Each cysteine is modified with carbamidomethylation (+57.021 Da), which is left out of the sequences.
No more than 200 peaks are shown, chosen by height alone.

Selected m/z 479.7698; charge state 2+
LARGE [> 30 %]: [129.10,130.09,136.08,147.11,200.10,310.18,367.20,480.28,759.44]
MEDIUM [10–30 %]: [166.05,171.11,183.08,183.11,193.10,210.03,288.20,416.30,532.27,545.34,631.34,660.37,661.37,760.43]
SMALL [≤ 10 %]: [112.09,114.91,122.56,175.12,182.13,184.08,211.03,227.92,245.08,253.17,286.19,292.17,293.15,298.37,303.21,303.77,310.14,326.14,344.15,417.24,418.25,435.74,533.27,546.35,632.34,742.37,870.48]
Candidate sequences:
1. AQVDEIRK - 0.99
PTMs: none
Mass error: +0.7 ppm
Neutral mass: 957.525 Da
Annotated peaks: 112.09 (R-NH3 immonium), 129.10 (y1-H2O+), 130.09 (y1-NH3+), 147.11 (y1+), 183.08 (b2-NH3+), 184.08 (b2-NH3+ iso1), 200.10 (b2+), 286.19 (y2-NH3+), 303.21 (y2+), 344.15 (int(VDE)), 416.30 (y3+), 435.74 (y7-NH3++), 545.34 (y4+), 546.35 (y4+ iso1), 660.37 (y5+), 661.37 (y5+ iso1), 759.44 (y6+)

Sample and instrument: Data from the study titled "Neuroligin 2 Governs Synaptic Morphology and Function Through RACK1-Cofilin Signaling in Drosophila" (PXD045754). The sample was sourced from Drosophila melanogaster. The enzyme used for digestion was trypsin. Instrument and fragmentation method: Q Exactive, HCD.